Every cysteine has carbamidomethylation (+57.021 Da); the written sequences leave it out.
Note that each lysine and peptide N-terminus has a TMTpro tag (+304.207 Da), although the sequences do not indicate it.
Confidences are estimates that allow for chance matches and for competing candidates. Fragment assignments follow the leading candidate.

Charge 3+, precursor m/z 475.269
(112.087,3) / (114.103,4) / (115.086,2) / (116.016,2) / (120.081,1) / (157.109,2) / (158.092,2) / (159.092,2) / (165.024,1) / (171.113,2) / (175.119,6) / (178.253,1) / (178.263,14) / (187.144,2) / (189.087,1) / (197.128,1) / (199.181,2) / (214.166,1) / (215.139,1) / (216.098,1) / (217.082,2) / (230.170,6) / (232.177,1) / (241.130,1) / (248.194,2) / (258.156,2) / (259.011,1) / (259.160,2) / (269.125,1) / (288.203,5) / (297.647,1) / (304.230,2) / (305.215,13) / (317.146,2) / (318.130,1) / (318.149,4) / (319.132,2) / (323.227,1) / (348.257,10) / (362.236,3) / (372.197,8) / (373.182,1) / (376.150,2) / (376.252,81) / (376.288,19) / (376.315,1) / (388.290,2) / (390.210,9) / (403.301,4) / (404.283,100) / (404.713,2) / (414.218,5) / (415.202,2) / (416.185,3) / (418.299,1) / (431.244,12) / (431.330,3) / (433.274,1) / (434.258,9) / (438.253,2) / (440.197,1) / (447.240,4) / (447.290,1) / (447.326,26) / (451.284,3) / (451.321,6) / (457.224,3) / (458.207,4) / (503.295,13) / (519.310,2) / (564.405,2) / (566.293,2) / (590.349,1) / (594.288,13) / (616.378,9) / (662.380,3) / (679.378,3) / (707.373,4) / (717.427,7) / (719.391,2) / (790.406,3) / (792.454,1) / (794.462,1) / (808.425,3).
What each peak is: 112.09 R-NH3 immonium, 157.11 y1-H2O, 158.09 y1-NH3, 175.12 y1, 305.22 intact tag, 372.20 y3-H2O, 373.18 y3-NH3, 390.21 y3, 434.26 b1, 503.30 y4, 566.29 a2, 594.29 b2, 616.38 y5, 679.38 a3, 707.37 b3, 717.43 y6, 790.41 b4-H2O, 808.43 b4
Candidate sequences:
#1 ECLTLLSQR: 0.99
PTMs: only the fixed ones
Monoisotopic mass: 1422.7825 Da
Cleavages seen: 7 of 8
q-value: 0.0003
Source protein: Metaxin-1 (Mtx1, P47802)
Residues: 176-184
Taxon: Mus musculus
Neutral mass: 1422.785 Da
Order taken from the database: S7-Q8

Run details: The sample was obtained from Mus musculus. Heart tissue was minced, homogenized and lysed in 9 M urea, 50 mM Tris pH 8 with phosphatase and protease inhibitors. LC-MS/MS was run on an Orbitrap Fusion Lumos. The sample: material: heart. The digestion used trypsin. Fragmentation was carried out by HCD, with Orbitrap Fusion Lumos as the instrument.